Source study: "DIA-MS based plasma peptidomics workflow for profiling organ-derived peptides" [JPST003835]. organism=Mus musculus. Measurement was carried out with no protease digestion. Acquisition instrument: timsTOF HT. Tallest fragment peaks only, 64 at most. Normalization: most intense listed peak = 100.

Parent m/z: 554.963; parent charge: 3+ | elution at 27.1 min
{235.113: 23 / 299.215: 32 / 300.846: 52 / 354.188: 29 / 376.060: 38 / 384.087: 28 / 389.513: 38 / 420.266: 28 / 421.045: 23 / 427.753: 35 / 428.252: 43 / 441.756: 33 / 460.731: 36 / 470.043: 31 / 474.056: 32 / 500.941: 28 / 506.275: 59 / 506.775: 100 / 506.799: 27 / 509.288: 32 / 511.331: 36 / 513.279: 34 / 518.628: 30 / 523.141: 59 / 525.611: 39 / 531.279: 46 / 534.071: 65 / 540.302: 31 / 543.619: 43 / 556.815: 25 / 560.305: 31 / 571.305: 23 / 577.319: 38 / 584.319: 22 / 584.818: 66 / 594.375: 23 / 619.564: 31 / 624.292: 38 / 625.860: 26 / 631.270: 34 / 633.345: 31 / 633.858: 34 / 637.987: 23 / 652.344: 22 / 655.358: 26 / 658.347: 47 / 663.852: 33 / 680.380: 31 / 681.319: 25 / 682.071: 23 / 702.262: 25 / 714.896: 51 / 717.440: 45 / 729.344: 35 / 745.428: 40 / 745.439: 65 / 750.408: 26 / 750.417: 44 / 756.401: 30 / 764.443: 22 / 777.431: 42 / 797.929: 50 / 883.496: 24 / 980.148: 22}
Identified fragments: y5 = 652.344, y11^2+ = 658.347, y12^2+ +L = 714.896, b7 = 745.439, b8^2+ +H = 441.756, b9^2+ +E = 506.275, b11^2+ +VG = 584.319, a7 = 717.440
Assignment: AYLGRLAHEVGWKY 90%
PTMs: none
Chemical formula: C79H115N21O19
Calculated mass: 1661.8678 Da
Intensity explained: 15%
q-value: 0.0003